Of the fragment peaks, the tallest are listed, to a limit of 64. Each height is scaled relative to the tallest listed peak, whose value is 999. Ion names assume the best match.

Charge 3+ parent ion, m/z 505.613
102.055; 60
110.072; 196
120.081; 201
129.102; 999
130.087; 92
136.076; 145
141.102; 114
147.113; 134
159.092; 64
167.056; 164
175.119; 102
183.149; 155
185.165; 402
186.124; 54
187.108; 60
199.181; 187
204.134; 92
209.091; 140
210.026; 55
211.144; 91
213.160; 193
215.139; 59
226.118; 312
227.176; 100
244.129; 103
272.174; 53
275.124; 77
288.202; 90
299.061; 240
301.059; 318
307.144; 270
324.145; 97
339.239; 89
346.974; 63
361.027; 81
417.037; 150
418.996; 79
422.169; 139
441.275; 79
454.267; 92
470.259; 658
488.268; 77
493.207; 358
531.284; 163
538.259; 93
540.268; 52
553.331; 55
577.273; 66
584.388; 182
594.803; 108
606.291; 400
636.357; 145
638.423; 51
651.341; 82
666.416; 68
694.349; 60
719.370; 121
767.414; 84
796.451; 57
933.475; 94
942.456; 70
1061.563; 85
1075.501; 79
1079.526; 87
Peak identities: 129.10 -> y1-H2O | 130.09 -> y1-NH3 | 147.11 -> y1 | 186.12 -> y2-H2O | 187.11 -> y2-NH3 | 204.13 -> y2 | 226.12 -> b2-H2O | 244.13 -> b2 | 307.14 -> y3 | 339.24 -> internal KPL | 422.17 -> y4 | 454.27 -> b4 | 493.21 -> y5 | 531.28 -> y10^2+ | 553.33 -> internal PLKDV | 606.29 -> y6 | 636.36 -> y12^2+ | 666.42 -> internal PLKDVI | 719.37 -> y7 | 796.45 -> b7 | 933.48 -> y9 | 1061.56 -> y10
Call: DKPLKDVIIADCGK
Confidence: very strong
Calculated monoisotopic mass: 1513.8174 Da; Matched intensity: 42%; Bonds covered: 10 of 13; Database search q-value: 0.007; Protein: Peptidyl-prolyl cis-trans isomerase B (PPIB, P23284); Taxon: Homo sapiens

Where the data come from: Sample: Homo sapiens. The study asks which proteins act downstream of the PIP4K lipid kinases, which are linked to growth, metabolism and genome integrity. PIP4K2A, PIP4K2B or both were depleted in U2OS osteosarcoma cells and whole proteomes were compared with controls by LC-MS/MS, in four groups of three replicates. The sample: strain: U2OS; material: cells. The digesting enzyme was trypsin. Data acquired on Q Exactive.